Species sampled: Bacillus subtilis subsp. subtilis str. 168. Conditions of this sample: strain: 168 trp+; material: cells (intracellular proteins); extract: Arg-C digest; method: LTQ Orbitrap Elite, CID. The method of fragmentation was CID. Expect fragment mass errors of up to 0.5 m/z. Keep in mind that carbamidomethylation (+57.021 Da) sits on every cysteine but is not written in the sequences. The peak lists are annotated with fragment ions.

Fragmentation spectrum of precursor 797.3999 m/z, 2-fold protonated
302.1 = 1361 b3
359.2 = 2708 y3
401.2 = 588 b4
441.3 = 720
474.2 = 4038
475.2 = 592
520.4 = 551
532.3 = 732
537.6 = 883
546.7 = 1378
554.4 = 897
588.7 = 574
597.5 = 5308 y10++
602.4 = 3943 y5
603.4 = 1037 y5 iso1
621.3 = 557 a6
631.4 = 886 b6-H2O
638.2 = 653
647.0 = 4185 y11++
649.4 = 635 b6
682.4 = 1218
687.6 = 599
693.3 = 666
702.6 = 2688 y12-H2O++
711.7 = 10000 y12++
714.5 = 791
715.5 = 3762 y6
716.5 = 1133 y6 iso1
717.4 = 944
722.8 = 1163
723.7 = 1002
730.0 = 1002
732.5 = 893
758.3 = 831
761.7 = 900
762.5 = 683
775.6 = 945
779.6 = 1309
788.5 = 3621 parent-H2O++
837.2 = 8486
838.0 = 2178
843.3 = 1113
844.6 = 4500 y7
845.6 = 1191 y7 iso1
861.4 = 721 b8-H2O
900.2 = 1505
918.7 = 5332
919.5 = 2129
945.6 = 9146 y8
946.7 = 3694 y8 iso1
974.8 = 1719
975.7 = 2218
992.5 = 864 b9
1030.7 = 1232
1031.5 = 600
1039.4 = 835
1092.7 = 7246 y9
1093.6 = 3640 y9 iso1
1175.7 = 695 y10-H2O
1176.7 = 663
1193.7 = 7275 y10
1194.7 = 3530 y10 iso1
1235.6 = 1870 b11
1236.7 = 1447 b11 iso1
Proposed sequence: GDEVTFTEIKDLAR
Reliability: 0.90
Close rivals: none
Theoretical neutral mass: 1592.8046 Da; Backbone bonds with an ion: 9 of 13; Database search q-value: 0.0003; Protein match: ATP synthase gamma chain (atpG, P37810); Taxon: Bacillus subtilis; Cleavage: one end was not made by the enzyme; Stretches of unproven order: G1-D2, K10-D11, L12-R14